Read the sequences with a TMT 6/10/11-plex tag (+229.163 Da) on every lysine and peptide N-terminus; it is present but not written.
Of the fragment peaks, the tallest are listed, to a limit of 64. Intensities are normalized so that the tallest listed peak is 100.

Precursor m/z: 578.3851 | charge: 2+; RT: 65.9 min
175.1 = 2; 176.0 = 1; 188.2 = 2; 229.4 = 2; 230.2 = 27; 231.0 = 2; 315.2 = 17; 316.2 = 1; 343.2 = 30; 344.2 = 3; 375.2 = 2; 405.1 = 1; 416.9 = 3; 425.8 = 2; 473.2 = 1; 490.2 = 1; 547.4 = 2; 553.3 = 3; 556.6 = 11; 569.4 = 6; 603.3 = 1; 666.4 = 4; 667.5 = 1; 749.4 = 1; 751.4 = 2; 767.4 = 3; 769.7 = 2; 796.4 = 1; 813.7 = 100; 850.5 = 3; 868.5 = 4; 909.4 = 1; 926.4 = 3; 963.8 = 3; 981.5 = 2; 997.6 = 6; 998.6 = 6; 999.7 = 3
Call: IPLLTTIR
How sure: 99%
PTMs: only the fixed ones | Monoisotopic mass: 1154.7590 Da | Share of listed intensity explained: 66% | Bonds covered: 6 of 7 | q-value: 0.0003 | Neutral mass: 1154.756 Da | Order not shown by the fragments: P2-L3
Interpreted peaks:
175.1 = 2 = y1; 176.0 = 1 = unassigned; 188.2 = 2 = unassigned; 229.4 = 2 = unassigned; 230.2 = 27 = unassigned; 231.0 = 2 = unassigned; 315.2 = 17 = a1; 316.2 = 1 = unassigned; 343.2 = 30 = b1; 344.2 = 3 = unassigned; 375.2 = 2 = unassigned; 405.1 = 1 = unassigned; 416.9 = 3 = unassigned; 425.8 = 2 = unassigned; 473.2 = 1 = unassigned; 490.2 = 1 = unassigned; 547.4 = 2 = unassigned; 553.3 = 3 = b3; 556.6 = 11 = unassigned; 569.4 = 6 = p-H2O²⁺; 603.3 = 1 = unassigned; 666.4 = 4 = b4; 667.5 = 1 = b4 M+1; 749.4 = 1 = b5-H2O; 751.4 = 2 = unassigned; 767.4 = 3 = b5; 769.7 = 2 = unassigned; 796.4 = 1 = unassigned; 813.7 = 100 = y7; 850.5 = 3 = b6-H2O; 868.5 = 4 = b6; 909.4 = 1 = unassigned; 926.4 = 3 = unassigned; 963.8 = 3 = unassigned; 981.5 = 2 = b7; 997.6 = 6 = unassigned; 998.6 = 6 = unassigned; 999.7 = 3 = unassigned

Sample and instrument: Biological source: Homo sapiens. The sample: material: nuclear lysate; extract: streptavidin enrichment of biotin-tagged chromatin proteins. Digested with trypsin. Setup: LTQ Orbitrap, CID. Fragments were measured at unit resolution, so match them within 0.5 m/z.